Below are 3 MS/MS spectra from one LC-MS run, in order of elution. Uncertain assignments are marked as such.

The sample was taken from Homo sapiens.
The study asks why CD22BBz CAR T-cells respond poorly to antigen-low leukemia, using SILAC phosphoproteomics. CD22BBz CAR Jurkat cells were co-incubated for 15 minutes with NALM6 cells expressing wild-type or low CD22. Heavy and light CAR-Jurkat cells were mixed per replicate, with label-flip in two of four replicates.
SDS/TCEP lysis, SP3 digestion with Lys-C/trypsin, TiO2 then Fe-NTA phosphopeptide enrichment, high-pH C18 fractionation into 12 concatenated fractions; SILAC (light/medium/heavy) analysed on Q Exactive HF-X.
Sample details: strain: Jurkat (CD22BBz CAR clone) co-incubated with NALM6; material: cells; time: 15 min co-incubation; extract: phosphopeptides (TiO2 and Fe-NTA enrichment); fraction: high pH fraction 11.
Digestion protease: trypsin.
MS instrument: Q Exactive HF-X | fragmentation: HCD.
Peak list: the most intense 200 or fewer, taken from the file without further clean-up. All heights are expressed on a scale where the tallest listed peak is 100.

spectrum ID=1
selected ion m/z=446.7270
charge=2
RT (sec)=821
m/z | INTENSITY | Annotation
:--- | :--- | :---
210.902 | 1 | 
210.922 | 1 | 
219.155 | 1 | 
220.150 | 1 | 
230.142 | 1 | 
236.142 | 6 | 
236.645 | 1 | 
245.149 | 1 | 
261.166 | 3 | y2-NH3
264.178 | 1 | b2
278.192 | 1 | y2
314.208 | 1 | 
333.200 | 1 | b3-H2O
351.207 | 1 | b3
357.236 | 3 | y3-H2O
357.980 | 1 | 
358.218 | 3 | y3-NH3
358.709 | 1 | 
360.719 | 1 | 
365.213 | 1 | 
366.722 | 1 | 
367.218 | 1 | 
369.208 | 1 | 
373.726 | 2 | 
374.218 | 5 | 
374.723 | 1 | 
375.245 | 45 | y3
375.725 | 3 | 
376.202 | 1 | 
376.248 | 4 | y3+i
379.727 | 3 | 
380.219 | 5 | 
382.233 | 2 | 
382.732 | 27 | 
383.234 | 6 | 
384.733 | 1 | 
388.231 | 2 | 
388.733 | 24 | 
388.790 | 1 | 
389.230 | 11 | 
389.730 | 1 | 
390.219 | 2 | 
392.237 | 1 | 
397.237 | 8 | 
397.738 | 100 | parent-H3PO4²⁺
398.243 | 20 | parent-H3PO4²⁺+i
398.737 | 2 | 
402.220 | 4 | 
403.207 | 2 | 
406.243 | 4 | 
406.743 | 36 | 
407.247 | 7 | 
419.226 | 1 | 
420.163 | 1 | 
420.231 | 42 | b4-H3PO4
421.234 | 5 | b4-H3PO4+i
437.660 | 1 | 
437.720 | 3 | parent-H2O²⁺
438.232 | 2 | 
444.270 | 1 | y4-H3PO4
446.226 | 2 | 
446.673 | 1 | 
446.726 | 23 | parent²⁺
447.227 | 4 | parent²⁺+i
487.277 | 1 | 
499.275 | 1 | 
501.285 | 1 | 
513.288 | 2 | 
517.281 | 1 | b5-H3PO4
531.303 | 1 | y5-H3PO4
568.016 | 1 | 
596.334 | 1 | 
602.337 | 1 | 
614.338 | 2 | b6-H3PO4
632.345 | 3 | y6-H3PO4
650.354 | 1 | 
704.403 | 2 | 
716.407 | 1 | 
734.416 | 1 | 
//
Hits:
1) R[+6.0201]TSS[+79.9663]PPR[+6.0201], 98%
Modifications: a heavy SILAC label on R1, phosphorylation on S4 and a heavy SILAC label on R7
Intensity explained: 57%
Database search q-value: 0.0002
Taxon: Homo sapiens

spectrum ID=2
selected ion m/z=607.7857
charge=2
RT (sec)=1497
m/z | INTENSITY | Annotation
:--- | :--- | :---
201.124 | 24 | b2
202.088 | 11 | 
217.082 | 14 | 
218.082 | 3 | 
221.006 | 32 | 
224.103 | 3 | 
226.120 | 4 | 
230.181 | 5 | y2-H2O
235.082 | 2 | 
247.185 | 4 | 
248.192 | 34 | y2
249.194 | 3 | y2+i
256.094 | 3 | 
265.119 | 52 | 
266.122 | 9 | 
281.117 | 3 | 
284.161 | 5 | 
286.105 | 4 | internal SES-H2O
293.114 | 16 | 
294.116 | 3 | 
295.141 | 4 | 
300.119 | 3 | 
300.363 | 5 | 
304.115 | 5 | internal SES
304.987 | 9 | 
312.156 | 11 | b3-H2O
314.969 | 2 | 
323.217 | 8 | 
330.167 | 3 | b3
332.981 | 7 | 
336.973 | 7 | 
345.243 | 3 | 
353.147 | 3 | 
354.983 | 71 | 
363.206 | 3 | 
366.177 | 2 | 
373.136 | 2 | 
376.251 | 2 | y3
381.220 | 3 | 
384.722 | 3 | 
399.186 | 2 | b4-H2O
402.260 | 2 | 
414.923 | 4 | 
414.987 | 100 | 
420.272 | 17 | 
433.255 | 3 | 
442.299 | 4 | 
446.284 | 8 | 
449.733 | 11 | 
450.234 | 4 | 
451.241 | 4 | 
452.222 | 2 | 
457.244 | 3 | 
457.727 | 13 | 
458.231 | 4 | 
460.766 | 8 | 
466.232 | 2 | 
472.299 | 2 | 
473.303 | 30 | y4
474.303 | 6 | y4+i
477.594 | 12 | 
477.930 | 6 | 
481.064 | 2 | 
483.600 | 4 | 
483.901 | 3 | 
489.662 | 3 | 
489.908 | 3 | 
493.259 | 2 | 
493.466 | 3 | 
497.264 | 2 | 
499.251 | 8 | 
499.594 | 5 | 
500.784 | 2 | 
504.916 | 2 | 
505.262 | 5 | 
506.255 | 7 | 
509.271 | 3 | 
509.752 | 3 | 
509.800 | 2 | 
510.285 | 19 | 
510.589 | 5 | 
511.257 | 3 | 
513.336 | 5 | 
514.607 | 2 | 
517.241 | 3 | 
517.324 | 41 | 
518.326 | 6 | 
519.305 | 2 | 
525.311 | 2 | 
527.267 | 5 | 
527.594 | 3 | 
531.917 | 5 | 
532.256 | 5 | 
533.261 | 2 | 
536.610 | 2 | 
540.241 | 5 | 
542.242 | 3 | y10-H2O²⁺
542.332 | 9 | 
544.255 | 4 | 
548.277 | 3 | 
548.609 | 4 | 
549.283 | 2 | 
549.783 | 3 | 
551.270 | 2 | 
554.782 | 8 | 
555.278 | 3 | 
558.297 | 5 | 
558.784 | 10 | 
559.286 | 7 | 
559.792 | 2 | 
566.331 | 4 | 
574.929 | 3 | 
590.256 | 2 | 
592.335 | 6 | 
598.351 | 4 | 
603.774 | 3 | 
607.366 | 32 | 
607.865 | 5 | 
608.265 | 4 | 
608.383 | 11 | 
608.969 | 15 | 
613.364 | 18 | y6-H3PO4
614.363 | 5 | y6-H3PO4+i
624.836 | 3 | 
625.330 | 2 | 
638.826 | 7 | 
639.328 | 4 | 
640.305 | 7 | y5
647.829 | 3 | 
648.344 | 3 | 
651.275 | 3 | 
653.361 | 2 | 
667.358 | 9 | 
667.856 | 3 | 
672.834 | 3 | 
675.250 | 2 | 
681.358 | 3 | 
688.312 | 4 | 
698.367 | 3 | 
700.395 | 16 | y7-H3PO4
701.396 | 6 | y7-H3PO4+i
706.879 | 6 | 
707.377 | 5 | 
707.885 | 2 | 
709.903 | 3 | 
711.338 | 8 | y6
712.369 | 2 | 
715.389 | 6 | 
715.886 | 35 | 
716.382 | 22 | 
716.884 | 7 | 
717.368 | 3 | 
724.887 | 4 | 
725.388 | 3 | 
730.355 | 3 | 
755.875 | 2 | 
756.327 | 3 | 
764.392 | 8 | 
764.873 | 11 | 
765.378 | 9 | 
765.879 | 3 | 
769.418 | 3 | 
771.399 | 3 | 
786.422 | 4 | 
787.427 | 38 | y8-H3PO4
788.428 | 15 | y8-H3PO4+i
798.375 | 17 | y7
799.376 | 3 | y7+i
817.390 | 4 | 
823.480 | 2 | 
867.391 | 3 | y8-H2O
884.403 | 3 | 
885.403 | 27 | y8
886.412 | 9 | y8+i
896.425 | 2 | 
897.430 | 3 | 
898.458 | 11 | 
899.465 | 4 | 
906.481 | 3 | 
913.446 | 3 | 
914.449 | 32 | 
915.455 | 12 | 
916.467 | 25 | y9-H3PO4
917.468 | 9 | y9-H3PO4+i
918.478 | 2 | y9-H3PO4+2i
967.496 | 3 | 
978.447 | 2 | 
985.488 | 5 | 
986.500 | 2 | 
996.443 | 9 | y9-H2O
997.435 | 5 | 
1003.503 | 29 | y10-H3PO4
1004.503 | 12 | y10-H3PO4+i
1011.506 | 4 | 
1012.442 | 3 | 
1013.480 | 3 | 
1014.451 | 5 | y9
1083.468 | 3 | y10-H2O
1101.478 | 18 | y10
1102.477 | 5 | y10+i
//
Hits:
1) LSESSAS[+79.9663]PQPK[+4.0251], 99%
Modifications: phosphorylation on S7 and a SILAC label on K11
Intensity explained: 27%
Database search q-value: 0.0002
Taxon: Homo sapiens

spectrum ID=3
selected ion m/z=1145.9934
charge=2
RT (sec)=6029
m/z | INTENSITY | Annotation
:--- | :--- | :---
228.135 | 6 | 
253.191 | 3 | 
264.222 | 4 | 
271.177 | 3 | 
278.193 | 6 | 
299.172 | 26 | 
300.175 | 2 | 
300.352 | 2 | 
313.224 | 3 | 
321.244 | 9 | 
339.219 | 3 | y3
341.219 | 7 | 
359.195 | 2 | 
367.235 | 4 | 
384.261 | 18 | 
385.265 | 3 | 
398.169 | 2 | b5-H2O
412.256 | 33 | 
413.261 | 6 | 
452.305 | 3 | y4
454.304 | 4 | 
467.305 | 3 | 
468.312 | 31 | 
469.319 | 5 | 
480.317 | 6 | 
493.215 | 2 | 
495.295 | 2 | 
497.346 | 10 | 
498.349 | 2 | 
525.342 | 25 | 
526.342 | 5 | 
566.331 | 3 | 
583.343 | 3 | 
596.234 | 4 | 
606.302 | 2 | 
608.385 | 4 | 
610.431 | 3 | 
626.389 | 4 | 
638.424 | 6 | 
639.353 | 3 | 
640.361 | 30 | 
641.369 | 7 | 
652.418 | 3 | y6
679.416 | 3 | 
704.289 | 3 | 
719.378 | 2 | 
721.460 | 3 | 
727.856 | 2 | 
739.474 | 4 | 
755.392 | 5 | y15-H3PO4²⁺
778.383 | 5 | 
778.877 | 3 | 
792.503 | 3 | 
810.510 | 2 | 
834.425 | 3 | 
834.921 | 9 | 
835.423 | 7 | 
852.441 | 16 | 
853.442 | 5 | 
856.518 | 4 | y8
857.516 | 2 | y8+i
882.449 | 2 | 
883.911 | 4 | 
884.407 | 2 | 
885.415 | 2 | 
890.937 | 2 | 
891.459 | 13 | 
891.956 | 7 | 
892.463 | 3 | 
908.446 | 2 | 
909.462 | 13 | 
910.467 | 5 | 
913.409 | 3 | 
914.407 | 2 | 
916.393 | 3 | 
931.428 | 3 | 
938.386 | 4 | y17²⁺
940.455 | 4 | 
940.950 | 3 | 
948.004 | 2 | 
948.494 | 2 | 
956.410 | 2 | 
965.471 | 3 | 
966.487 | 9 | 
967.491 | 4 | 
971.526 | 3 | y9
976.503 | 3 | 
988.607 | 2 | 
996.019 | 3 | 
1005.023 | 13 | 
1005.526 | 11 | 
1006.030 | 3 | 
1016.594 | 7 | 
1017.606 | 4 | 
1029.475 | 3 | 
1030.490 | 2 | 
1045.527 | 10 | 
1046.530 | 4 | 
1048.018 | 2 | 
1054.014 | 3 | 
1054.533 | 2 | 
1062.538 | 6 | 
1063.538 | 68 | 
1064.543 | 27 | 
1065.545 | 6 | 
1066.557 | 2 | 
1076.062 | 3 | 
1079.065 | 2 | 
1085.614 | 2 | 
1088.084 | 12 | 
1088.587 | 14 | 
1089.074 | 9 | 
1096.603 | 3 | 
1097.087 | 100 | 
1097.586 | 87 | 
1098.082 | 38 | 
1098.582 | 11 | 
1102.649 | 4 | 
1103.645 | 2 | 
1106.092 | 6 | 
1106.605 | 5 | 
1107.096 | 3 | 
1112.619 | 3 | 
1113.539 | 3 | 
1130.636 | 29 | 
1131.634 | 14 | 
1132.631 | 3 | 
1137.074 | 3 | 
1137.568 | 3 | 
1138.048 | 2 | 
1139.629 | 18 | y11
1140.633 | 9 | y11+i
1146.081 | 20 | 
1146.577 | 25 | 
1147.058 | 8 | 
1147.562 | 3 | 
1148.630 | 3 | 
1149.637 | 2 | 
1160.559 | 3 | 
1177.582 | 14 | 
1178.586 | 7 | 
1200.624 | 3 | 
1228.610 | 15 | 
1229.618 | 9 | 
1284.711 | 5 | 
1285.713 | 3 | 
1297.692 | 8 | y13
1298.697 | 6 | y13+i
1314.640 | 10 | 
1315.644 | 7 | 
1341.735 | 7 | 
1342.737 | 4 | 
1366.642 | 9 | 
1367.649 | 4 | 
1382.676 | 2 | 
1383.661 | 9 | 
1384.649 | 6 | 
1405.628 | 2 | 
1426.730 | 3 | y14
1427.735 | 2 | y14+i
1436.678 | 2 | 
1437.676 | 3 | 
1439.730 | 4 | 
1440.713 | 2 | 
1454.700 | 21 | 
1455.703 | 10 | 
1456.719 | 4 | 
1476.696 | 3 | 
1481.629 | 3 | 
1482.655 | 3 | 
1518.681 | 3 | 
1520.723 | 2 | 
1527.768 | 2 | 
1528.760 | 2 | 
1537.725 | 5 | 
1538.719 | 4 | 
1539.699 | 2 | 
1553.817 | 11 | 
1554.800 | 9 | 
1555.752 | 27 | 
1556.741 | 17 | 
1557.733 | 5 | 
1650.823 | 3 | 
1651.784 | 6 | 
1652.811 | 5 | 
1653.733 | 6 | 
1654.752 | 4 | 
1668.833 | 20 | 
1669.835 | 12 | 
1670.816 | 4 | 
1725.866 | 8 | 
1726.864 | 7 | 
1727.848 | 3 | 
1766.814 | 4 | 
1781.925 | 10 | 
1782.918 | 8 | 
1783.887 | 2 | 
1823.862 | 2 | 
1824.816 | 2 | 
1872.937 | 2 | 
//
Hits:
1) AASADS[+79.9663]TT[+79.9663]EGTPADGFTVLSTK[+4.0251], 25%
2) AAS[+79.9663]ADSTT[+79.9663]EGTPADGFTVLSTK[+4.0251], 20%
3) AASADS[+79.9663]T[+79.9663]TEGTPADGFTVLSTK[+4.0251], 10%
4) AAS[+79.9663]ADS[+79.9663]TTEGTPADGFTVLSTK[+4.0251], 5%